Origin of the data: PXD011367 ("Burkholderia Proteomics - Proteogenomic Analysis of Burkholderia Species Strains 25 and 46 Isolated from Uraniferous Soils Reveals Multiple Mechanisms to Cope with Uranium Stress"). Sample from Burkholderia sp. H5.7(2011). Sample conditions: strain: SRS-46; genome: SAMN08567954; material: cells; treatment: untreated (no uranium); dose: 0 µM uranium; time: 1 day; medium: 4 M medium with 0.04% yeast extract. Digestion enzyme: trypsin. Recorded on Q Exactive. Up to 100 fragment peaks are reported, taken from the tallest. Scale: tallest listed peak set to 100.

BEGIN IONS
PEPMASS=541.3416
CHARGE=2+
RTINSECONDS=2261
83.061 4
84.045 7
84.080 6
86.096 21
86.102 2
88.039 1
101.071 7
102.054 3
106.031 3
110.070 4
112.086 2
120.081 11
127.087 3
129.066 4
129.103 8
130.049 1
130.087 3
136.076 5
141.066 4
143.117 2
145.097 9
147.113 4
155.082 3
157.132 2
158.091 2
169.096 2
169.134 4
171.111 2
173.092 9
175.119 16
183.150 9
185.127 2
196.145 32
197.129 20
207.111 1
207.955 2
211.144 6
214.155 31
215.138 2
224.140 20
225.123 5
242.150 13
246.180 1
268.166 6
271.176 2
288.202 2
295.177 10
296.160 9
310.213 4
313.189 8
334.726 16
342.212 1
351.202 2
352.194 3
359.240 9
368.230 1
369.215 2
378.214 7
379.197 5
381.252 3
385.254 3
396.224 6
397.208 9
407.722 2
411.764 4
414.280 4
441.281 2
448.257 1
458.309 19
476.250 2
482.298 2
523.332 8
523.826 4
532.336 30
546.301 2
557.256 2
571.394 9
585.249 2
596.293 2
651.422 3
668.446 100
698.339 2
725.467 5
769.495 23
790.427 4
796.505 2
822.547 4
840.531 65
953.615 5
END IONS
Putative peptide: QLATPIVALR
Confidence: almost certain
Alternatives: -
Modifications: none; Share of listed intensity explained: 71%; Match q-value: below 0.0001; Precursor neutral mass: 1080.669 Da
Marked peaks:
y1	175.119
y2	288.202
y3	359.240
y4	458.309
y5	571.394
y6	668.446
y6++	334.726
y7	769.495
y7++	385.254
y8	840.531
y9	953.615
b2	242.150
b3	313.189
y1-NH3	158.091
y2-NH3	271.176
y3-NH3	342.212
y4-NH3	441.281
y6-NH3	651.422
y8-H2O++	411.764
b2-H2O	224.140
b2-NH3	225.123
b3-H2O	295.177
b3-NH3	296.160
b4-H2O	396.224
b4-NH3	397.208
a1	101.071
a2	214.155
p-H2O++	532.336
internal VA-CO	143.117
internal AT-CO	145.097
internal AT-H2O	155.082
internal LA-CO	157.132
internal VA	171.111
internal AT	173.092
internal PI-CO	183.150
internal LA	185.127
internal PI	211.144
internal PIV	310.213
internal PIVA	381.252
Imm-Q-NH3	84.045
Imm-L/I	86.096
Imm-R-NH3	112.086